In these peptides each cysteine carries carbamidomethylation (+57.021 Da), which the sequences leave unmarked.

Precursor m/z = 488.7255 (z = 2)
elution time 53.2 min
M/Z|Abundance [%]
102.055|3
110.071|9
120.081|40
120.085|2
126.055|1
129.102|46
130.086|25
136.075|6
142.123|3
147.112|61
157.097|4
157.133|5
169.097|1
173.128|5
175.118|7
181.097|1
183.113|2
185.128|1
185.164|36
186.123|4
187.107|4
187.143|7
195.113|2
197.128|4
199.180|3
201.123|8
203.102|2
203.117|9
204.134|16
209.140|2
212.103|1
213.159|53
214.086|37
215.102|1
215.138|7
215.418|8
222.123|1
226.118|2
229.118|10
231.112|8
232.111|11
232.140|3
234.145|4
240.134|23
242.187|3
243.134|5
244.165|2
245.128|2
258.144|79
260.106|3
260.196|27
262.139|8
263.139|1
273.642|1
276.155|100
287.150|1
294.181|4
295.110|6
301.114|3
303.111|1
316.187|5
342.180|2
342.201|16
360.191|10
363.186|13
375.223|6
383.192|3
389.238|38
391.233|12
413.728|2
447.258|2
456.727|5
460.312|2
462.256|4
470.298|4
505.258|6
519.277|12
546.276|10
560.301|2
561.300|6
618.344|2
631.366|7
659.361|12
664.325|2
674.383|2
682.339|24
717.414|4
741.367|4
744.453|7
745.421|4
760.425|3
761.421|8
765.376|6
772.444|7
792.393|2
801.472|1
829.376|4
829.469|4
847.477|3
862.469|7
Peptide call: FM[+15.9949]YGVSEK
Confidence in the match: 99%
Molecular formula: C44H65N9O14S | Explained intensity: 44% | Bonds covered: 7 of 7 | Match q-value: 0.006 | Observed mass: 975.436 Da
Fragment matches: y1 147.112, y2 276.155, y3 363.186, y4 462.256, y5 519.277, y6 682.339, y7 829.376, b2 295.110, y1-H2O 129.102, y1-NH3 130.086, y2-H2O 258.144, y6-H2O 664.325, y7-CH4SO 765.376, b2-CH4SO 231.112, parent-CH4SO 2+ 456.727, immonium E 102.055, immonium F 120.081, immonium Y 136.075
Probably co-isolated: ACALLTDGR (2+, m/z 488.75): y1 175.118, y2 232.140, b3 303.111, y5 561.300, y6 674.383, y7 745.421

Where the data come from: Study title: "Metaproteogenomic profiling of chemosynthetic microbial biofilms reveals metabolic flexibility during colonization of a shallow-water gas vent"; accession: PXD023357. Sample details: organism: microbial mat metagenome (Epsilon- and Gammaproteobacteria); material: filamentous microbial biofilm; setting: shallow-water marine gas vent, about 3 m depth; extract: total protein, Laemmli buffer and urea, in-gel trypsin digest; method: label-free nanoLC-MS/MS, C18, Q Exactive HF, data-dependent acquisition. For digestion, trypsin was used.